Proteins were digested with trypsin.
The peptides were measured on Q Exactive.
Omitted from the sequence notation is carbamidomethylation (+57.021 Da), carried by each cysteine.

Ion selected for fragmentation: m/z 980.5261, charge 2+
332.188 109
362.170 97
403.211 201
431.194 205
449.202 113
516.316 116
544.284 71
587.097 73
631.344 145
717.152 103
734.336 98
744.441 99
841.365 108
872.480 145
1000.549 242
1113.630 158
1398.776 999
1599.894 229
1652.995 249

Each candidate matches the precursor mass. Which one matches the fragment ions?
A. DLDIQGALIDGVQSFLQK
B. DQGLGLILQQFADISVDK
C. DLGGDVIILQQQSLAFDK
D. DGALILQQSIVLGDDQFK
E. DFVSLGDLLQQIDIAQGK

(E)

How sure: 99%
Explained peaks: 1398.776 = y13, 1000.549 = y9, 431.194 = b4-H2O, 1113.630 = y10, 631.344 = y6, 872.480 = y8, 516.316 = y5, 449.202 = b4, 332.188 = y3, 734.336 = b7, 362.170 = b3, 544.284 = b5-H2O